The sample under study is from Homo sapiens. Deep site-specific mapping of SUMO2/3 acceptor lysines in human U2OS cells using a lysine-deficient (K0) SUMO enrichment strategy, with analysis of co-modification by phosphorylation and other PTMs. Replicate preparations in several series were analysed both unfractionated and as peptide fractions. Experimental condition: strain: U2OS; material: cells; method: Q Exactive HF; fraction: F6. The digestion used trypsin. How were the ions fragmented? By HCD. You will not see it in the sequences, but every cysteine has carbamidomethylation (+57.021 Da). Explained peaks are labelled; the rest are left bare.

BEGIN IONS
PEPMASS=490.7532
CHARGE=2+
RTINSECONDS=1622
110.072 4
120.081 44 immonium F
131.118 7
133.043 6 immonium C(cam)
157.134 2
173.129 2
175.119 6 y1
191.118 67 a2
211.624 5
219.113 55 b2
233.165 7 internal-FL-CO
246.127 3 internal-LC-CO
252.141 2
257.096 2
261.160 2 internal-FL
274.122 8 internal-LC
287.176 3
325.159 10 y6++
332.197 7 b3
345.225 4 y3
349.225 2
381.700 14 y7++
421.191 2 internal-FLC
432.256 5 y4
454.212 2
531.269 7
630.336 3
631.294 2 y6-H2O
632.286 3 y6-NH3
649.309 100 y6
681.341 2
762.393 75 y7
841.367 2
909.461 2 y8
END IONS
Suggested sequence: AFLCGSGLR
Probability: 0.99
Elemental formula: C42H69N13O12S
Matched intensity: 91%
Protein match: Zinc finger protein 82 homolog (ZFP82, Q8N141)
Species: Homo sapiens
Measured neutral mass: 979.492 Da
Looks chimeric with: NRPYVCNICFK, charge 3, m/z 490.91; its peaks: y3 454.212, b4 531.269, b5 630.336, y5 681.341, y6 841.367